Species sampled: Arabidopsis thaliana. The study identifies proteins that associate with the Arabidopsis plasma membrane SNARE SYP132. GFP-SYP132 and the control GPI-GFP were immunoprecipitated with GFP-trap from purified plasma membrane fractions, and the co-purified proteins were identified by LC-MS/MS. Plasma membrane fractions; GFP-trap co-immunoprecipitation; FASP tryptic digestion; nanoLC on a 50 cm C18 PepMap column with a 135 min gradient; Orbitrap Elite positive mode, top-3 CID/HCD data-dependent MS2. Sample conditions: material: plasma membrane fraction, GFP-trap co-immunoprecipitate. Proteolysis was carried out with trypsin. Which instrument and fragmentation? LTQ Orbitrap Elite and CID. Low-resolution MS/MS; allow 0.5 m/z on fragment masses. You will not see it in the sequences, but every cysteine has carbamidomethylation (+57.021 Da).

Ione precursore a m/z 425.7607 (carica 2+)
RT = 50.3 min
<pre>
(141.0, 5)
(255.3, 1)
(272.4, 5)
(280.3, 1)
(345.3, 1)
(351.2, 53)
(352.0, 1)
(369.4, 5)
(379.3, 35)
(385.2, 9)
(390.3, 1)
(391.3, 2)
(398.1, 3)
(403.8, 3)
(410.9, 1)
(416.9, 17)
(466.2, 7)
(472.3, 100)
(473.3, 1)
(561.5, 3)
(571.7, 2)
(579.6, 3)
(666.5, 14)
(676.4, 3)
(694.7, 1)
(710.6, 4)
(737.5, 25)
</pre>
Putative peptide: ASIPLPPR (95%)
Chemical formula: C39H67N11O10 | Matched intensity: 7% | Order taken from the database: A1-R8
Explained peaks: [(561.5, "b6-18"), (416.9, "p-18(2+)")]